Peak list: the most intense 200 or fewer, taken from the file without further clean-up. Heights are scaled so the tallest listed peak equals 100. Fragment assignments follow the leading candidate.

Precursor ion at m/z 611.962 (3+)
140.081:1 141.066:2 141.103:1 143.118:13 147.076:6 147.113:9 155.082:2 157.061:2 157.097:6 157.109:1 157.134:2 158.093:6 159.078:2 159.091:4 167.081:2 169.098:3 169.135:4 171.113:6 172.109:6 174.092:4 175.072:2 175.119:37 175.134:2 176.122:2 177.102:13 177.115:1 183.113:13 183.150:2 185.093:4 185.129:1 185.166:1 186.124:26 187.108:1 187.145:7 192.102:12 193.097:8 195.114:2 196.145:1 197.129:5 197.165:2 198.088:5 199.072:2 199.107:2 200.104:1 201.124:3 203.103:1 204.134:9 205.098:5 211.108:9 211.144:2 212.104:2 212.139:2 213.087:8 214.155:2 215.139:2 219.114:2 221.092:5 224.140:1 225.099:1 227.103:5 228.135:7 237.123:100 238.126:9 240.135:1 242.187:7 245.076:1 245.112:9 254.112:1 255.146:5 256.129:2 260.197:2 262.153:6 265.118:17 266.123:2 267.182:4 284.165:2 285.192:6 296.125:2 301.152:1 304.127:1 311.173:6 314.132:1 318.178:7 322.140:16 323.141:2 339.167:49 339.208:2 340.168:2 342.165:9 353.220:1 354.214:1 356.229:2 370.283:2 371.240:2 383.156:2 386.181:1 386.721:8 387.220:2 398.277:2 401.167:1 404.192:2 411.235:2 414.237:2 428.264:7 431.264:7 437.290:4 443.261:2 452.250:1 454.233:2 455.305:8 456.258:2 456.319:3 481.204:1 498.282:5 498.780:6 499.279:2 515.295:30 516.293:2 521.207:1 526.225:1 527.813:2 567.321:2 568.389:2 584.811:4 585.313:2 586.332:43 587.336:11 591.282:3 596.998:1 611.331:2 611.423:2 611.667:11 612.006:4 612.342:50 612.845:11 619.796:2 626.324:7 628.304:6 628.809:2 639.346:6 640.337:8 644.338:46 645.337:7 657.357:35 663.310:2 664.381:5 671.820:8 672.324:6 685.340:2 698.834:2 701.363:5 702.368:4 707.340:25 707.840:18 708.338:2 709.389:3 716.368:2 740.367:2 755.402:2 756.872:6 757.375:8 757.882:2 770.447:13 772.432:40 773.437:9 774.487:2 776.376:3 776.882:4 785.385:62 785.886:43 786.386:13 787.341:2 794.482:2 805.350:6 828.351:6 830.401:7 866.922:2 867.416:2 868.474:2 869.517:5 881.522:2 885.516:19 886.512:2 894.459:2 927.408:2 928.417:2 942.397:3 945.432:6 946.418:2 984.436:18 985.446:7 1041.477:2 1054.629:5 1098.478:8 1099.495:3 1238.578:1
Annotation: 175.119 y1 +R, 262.153 y2 +S, 586.332 y6, 701.363 y7 +D, 830.401 y8 +E, 945.432 y9 +D, 628.304 y12++ +GPR, 671.820 y13++ +S, 707.340 y14++ +A, 756.872 y15++ +V, 785.385 y16++ +G, 866.922 y17++ +Y, 265.118 b2 +TY, 322.140 b3 +G, 157.109 y1-H2O, 158.093 y1-NH3, 228.135 y4-NH3++, 591.282 y11-NH3++, 1238.578 y12-NH3, 619.796 y12-NH3++, 663.310 y13-NH3++, 698.834 y14-NH3++, 776.376 y16-H2O++, 304.127 b3-H2O, 237.123 a2, 212.104 GGP internal, 176.122 y1 isotope, 238.126 a2 isotope, 266.123 b2 isotope, 323.141 b3 isotope, 587.336 y6 isotope, 628.809 y12++ isotope, 672.324 y13++ isotope, 707.840 y14++ isotope, 708.338 y14++ 2nd isotope, 757.375 y15++ isotope, 757.882 y15++ 2nd isotope, 776.882 y16-H2O++ isotope, 785.886 y16++ isotope, 786.386 y16++ 2nd isotope, 867.416 y17++ isotope
Suggested sequence: TYGVASGPRDEDGGPLSR (very strong, 99%)
PTMs: none
Calculated monoisotopic mass: 1832.8653 Da
Intensity explained: 37%
Backbone bonds with an ion: 12 of 17
Species: Equus caballus
Precursor neutral mass: 1832.864 Da
Likely interfering peptide: AVGKVIPELNGK/2 at m/z 612.87, with 147.113 y1, 171.113 b2, 204.134 y2, 318.178 y3, 356.229 b4, 431.264 y4, 657.357 y6, 770.447 y7, 794.482 b8, 1054.629 y10

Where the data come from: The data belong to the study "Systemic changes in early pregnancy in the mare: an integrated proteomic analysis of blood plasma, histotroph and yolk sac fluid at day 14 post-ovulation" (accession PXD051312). This sample is of Equus caballus origin. For digestion, trypsin was used. The spectra were recorded with HCD fragmentation.